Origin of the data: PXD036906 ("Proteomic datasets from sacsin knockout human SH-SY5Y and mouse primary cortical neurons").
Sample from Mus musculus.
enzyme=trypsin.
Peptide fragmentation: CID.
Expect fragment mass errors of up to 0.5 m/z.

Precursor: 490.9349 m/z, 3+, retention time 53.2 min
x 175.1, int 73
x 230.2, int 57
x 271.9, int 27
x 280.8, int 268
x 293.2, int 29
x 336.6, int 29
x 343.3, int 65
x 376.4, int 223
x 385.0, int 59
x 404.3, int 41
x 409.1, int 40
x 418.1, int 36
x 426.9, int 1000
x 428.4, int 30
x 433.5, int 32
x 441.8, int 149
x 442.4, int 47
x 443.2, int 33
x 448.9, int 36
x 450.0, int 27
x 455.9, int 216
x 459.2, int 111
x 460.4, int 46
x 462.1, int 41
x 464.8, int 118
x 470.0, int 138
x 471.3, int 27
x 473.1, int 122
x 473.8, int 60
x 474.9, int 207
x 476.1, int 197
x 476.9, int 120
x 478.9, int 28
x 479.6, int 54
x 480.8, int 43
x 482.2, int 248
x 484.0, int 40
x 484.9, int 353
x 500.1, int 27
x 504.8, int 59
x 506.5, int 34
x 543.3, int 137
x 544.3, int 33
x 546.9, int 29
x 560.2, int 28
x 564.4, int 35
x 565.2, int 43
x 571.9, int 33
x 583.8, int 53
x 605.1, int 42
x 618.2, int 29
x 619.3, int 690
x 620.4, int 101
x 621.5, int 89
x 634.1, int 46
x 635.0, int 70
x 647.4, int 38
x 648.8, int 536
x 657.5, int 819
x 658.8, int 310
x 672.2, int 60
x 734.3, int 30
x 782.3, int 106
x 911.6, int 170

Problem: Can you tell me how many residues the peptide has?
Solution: Length: 9 residues.

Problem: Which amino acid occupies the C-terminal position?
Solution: Arginine (R).

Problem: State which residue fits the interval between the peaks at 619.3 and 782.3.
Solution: The gap is 163.0, which matches tyrosine (Y), residue mass 163.1.

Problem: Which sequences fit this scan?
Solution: [TMT6plex]-IFEYETQRR, very high

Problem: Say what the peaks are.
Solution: y1 175.1 | y4++ 280.8 | b1 343.3 | y6++ 426.9 | y3 459.2 | y7-H2O++ 482.2 | precursor-H2O+++ 484.9 | y4-NH3 543.3 | y4-NH3 isotope 544.3 | b3 619.3 | b3 isotope 620.4 | b8++ 648.8 | b4 782.3

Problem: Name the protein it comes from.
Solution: Emerin (Emd, O08579), residues 38 to 46.